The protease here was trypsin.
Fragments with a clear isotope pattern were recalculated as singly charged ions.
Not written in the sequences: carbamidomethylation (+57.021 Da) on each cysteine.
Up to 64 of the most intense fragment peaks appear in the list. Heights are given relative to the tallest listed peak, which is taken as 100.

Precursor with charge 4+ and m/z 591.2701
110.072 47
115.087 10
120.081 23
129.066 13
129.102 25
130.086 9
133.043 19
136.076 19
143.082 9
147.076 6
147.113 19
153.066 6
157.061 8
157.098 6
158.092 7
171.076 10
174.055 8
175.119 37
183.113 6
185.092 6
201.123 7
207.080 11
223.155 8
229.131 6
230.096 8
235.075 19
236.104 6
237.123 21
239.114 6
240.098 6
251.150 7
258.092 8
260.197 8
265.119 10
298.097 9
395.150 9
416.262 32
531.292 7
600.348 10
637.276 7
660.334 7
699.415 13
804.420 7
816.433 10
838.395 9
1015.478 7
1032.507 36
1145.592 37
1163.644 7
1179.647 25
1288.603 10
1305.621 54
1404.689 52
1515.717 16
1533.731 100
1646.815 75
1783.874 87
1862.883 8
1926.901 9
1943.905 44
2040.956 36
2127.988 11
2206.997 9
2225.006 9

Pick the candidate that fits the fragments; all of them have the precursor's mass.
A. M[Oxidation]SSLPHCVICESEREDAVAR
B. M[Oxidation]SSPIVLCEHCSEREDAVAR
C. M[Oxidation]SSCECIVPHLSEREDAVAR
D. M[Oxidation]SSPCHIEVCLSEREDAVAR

D, M[Oxidation]SSPCHIEVCLSEREDAVAR. Ion matches (b and y): 10 for A, 10 for B, 10 for C and 16 for D.

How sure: 99%
Identified fragments:
175.119,y1 +R
416.262,y4 +AVA
531.292,y5 +D
660.334,y6 +E
816.433,y7 +R
1032.507,y9 +SE
1145.592,y10 +L
1305.621,y11 +C
1404.689,y12 +V
1533.731,y13 +E
1646.815,y14 +I
1783.874,y15 +H
1943.905,y16 +C
2040.956,y17 +P
2127.988,y18 +S
235.075,b2 +M[Oxidation]S
158.092,y1-17
229.131,y2-17
1015.478,y9-17
1288.603,y11-17
1515.717,y13-18
171.076,b2-64
207.080,a2
157.098,internal-SP-28
183.113,internal-LS-18
185.092,internal-SP
201.123,internal-LS
223.155,internal-HI-28
230.096,internal-PC-28
251.150,internal-HI
258.092,internal-PC
298.097,internal-CH
395.150,internal-PCH
637.276,internal-PCHIE
110.072,imm. H
133.043,imm. C(cam)